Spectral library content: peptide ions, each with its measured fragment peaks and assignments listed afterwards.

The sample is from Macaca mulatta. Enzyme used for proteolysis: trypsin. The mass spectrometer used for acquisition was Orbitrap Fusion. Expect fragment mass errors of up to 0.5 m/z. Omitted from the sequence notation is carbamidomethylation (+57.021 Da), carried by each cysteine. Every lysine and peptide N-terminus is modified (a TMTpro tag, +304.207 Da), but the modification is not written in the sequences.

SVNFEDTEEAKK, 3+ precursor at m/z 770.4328
392.19	6	b1
451.38	18	y1
477.80	12	y3++
478.26	5	?
542.38	19	y4++
605.43	8	b3
656.92	6	?
657.40	71	y6++
657.90	23	?
669.12	9	?
692.86	5	?
693.86	6	?
714.89	14	y7++
715.51	6	?
738.44	5	?
755.63	5	?
762.93	5	?
764.46	7	parent-H2O+++
764.77	5	?
852.95	5	y9++
853.41	6	?
863.06	5	?
881.47	14	b5
883.59	9	y2
910.01	9	y10++
910.49	7	?
922.85	6	?
929.98	34	b11++
930.58	26	?
954.56	8	y3
959.52	6	y11++
996.47	50	b6
997.52	16	b6 isotope
1003.07	15	?
1003.62	6	?
1037.15	6	?
1039.02	12	?
1039.62	11	?
1040.56	16	?
1041.15	15	?
1066.09	9	?
1066.59	10	y4-NH3
1067.54	10	?
1068.03	8	?
1068.59	19	?
1069.10	11	?
1069.57	11	?
1074.09	23	?
1074.60	62	?
1075.09	100	?
1075.59	66	?
1076.05	52	?
1076.55	58	?
1077.06	56	?
1077.55	99	?
1078.05	91	?
1078.64	39	?
1079.24	8	?
1079.57	5	?
1083.77	9	y4
1092.59	5	?
1226.52	8	b8
1355.62	8	b9
1426.64	6	b10
Assignment confidence: 99%